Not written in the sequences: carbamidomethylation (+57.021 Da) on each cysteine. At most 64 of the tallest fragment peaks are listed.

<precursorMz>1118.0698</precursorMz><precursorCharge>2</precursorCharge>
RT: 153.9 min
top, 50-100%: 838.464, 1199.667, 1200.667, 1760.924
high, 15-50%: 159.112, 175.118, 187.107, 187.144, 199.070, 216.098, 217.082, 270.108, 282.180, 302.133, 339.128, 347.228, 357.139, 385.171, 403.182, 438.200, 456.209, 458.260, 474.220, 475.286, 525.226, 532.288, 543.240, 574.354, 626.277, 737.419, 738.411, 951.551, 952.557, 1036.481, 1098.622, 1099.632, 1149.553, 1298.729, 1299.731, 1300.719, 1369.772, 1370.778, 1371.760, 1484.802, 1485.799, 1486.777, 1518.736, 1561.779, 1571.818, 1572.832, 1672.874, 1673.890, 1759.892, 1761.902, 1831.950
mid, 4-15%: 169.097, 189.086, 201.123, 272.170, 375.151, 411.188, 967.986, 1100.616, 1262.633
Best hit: TLEPLYQQLLSFEESPQGR
Conf.: 90%
Not ruled out: nothing close
PTMs: none
Chemical formula: C100H155N25O33
Calculated monoisotopic mass: 2234.1219 Da
Precursor error: +1.4 ppm
Matched intensity: 15%
Measured neutral mass: 2234.125 Da
Fragment matches:
- y1, 175.118
- y10, 1149.553
- y11, 1262.633
- y13, 1518.736
- b10, 1199.667
- a2, 187.144
- b10+i, 1200.667

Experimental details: organism=Mus musculus. Recorded for this sample: material: whole brain; genotype: wild type (Grb2 fl/fl control). The sample was digested using trypsin. For these measurements the instrument was Q Exactive Plus and fragmentation was done by HCD.